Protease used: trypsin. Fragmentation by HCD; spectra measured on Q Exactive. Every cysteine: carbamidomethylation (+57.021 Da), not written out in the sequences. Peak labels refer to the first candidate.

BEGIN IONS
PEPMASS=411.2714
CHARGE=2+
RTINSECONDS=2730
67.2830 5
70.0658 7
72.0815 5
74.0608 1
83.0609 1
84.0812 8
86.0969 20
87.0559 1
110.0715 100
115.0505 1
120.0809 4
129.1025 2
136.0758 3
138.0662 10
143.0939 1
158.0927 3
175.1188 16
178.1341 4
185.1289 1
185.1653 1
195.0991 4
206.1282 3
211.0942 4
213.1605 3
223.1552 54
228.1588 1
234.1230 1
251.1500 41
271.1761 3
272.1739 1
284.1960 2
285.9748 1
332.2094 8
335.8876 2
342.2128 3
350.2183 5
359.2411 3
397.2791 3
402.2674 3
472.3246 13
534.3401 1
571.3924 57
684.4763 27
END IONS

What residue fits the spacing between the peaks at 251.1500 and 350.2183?
The separation is 99.0683, consistent with valine (V) at residue mass 99.0684.

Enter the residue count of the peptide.
It has 7 residues.

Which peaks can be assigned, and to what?
y1 +R 175.12 | y3 +AL 359.24 | y4 +L 472.32 | y5 +V 571.39 | y6 +L 684.48 | b2 +HL 251.15 | b3 +V 350.22 | b5 +LA 534.34 | y1-NH3 158.09 | y2-NH3 271.18 | y3-NH3 342.21 | b3-H2O 332.21 | a2 223.16 | p-H2O 2+ 402.27 | internal LA 185.13 | internal LV-CO 185.17 | internal LV 213.16 | internal VLA 284.20 | internal LVLA 397.28 | imm(V) 72.08 | imm(L/I) 86.10 | imm(H) 110.07

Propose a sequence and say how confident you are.
HLVLALR
Probability: 99%

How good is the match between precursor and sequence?
Error in ppm: -0.1 (calculated m/z 411.2714).